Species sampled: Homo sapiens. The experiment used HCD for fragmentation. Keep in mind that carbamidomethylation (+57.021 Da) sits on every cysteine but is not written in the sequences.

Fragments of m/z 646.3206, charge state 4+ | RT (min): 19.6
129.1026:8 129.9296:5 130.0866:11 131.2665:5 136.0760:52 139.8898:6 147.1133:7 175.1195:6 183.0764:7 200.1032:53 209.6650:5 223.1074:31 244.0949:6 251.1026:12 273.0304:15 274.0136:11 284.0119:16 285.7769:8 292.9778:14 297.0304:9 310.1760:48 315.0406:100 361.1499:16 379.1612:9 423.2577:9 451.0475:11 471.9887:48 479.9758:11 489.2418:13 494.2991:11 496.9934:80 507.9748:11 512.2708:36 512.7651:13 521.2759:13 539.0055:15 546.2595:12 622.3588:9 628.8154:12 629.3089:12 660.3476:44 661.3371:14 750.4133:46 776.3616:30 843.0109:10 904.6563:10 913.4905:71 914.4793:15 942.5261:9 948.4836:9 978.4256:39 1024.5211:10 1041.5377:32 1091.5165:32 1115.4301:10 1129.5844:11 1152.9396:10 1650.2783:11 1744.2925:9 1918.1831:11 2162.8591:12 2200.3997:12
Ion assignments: 129.1026 -> y1-H2O, 130.0866 -> y1-NH3, 136.0760 -> immonium Y, 147.1133 -> y1, 310.1760 -> y2, 361.1499 -> int YSQ-H2O, 379.1612 -> int YSQ, 423.2577 -> y3, 494.2991 -> y4, 512.7651 -> y8-NH3²⁺, 521.2759 -> y8²⁺, 622.3588 -> y5, 750.4133 -> y6, 913.4905 -> y7, 1024.5211 -> y8-NH3, 1041.5377 -> y8
Match: (ac)-YEVFEKDPIKYSQYQQAIYK 0.90
Modified residues: acetylation on the N-terminus; Calculated monoisotopic mass: 2581.2741 Da; Protein match: Protein arginine N-methyltransferase 5 (PRMT5, O14744); Precursor neutral mass: 2581.253 Da; Stretches of unproven order: Y1-S12